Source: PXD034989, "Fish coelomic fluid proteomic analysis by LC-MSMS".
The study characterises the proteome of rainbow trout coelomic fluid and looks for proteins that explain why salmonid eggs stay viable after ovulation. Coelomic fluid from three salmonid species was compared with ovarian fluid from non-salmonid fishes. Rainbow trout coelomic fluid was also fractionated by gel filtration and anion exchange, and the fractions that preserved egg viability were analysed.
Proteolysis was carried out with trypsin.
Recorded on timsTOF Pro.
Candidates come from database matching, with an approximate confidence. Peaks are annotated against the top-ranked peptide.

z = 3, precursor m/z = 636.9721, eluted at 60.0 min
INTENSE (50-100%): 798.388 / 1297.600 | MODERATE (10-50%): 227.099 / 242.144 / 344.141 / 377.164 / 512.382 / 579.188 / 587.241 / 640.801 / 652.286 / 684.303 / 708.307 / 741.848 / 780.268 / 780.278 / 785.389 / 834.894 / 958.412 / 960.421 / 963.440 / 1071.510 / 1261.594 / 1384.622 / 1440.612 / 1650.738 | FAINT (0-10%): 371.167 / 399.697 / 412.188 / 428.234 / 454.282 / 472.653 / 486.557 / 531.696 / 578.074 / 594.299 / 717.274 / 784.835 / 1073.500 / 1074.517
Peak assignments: 454.28 -> y4, 798.39 -> y7 +PSC[Carbamidomethyl], 399.70 -> y7++, 958.41 -> y8 +C[Carbamidomethyl], 1071.51 -> y9 +L, 1297.60 -> y11 +PE, 1384.62 -> y12 +S, 428.23 -> b3 +IQW, 684.30 -> y6-NH3, 640.80 -> y11-NH3++, 1650.74 -> y14-NH3, 594.30 -> b5-H2O, 371.17 -> internal WPS, 652.29 -> internal PSC[Carbamidomethyl]HGL
Peptide call: IQWPSPELC[Carbamidomethyl]PSC[Carbamidomethyl]HGLK, highly likely
PTMs: carbamidomethylation on C9 and carbamidomethylation on C12 | Calculated mass: 1907.9022 Da | Precursor mass error: -4.1 ppm | Explained intensity: 52% | Cleavages seen: 7 of 15 | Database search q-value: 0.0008 | Observed mass: 1907.894 Da | Stretches of unproven order: I1-W3, P6-E7, P10-C12, H13-K16